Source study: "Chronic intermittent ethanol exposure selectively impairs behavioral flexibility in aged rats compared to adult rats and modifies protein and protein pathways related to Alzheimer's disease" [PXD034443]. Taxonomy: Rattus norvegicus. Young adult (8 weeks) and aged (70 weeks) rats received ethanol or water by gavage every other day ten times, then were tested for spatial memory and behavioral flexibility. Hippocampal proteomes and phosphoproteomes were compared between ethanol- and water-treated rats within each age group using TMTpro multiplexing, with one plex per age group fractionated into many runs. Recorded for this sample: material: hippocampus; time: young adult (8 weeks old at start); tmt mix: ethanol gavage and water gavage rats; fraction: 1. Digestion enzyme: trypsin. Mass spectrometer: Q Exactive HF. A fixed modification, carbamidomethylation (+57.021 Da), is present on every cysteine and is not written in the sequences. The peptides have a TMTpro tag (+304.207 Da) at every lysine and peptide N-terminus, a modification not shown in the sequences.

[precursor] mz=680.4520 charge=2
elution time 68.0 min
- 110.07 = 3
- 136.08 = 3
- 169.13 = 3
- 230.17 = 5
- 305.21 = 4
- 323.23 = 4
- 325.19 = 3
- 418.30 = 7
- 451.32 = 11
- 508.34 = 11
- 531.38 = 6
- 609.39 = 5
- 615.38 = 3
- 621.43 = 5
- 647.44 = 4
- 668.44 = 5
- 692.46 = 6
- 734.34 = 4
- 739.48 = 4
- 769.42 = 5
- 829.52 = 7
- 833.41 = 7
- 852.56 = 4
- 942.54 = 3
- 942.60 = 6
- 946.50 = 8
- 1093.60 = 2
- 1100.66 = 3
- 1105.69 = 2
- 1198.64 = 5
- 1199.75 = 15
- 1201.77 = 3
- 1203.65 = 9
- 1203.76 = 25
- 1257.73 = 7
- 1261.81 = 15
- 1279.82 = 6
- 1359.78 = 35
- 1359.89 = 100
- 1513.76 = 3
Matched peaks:
- 451.32: y1 +K
- 508.34: y2 +G
- 621.43: y3 +I
- 692.46: y4 +A
- 829.52: y5 +H
- 942.60: y6 +L
- 418.30: b1 +I
- 531.38: b2 +L
- 668.44: b3 +H
- 739.48: b4 +A
- 852.56: b5 +I
- 110.07: imm H
- 305.21: tag ion
Top candidate: ILHAIGK, probability 60%; else ILHALGK, probability 40%
Observed mass: 1358.889 Da